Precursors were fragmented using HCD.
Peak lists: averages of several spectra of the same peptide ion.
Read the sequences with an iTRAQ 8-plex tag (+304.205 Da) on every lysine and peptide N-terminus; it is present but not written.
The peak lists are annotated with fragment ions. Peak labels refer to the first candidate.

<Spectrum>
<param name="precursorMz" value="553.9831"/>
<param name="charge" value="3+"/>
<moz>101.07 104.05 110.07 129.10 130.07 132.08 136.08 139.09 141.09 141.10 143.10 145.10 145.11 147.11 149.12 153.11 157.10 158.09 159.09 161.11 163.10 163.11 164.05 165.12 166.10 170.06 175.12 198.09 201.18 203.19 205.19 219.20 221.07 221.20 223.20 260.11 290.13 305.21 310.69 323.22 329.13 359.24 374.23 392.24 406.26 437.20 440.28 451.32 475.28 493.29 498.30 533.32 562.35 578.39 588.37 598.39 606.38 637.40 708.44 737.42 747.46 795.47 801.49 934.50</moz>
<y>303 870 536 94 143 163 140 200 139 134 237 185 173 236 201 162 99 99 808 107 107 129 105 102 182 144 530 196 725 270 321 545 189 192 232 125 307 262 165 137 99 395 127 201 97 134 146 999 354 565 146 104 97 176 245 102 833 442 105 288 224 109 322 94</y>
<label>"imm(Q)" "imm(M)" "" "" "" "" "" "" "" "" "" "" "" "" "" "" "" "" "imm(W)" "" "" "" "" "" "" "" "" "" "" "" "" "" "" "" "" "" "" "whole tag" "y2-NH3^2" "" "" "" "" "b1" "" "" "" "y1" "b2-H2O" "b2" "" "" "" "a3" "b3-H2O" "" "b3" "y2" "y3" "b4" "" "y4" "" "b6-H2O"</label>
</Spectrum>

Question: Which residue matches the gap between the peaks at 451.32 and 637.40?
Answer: gap=186.08; residue=tryptophan (W); residue mass=186.08

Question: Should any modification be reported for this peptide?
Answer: No.

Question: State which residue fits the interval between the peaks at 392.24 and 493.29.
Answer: A difference of 101.05 is observed; it matches threonine (T), residue mass 101.05.

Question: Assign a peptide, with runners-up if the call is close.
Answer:
1. STIMQSAWK (confidence 99%)

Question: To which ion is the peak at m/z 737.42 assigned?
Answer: m/z 737.42 is assigned as b4, that is, the first 4 residues (STIM), charge 1+.

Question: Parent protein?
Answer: Carbonic anhydrase 2 (can, P61517), residues 161 to 169.

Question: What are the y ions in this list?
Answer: y1, y2, y3 and y4.

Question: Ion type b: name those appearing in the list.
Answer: b1, b2, b3 and b4.